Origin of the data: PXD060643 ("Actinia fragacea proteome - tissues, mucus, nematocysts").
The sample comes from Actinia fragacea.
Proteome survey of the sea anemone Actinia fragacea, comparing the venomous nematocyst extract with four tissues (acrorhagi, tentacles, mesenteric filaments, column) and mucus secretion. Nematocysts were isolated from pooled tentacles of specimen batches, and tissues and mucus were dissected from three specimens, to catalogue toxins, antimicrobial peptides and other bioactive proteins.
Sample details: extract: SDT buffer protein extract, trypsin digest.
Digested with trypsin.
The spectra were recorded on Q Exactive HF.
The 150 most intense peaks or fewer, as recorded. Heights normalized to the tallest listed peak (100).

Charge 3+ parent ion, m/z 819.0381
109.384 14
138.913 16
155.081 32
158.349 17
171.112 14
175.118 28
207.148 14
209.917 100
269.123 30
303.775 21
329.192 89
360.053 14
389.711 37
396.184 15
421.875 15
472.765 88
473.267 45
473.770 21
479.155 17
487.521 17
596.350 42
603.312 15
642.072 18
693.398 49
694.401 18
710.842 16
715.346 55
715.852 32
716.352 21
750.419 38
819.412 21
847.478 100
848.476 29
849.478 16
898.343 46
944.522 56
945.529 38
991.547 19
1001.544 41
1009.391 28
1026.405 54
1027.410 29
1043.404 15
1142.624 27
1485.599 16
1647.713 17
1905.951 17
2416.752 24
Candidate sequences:
  GAPGPQGPC(cam)GM(ox)PGNC(cam)GPPGPPGLPGR (high)
Formula: C102H159N33O32S3; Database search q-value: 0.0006; Source protein: Cuticle collagen 1-like (LOC116296469, A0A6P8I6L0); Residues: 67-92
Fragment annotation:
m/z 847.478: y9
m/z 329.192: y3
m/z 472.765: y10++
m/z 944.522: y10
m/z 715.346: y15++
m/z 1026.405: b11
m/z 693.398: y7
m/z 473.267: y10++ isotope
m/z 596.350: y6
m/z 1001.544: y11
m/z 750.419: y8
m/z 945.529: y10 isotope
m/z 155.081: internal PG
m/z 715.852: y15++ isotope
m/z 269.123: internal PGN
m/z 848.476: y9 isotope
m/z 1027.410: b11 isotope
m/z 175.118: y1
m/z 716.352: y15++ 2nd isotope
m/z 473.770: y10++ 2nd isotope
m/z 694.401: y7 isotope
m/z 849.478: y9 2nd isotope
m/z 171.112: internal GL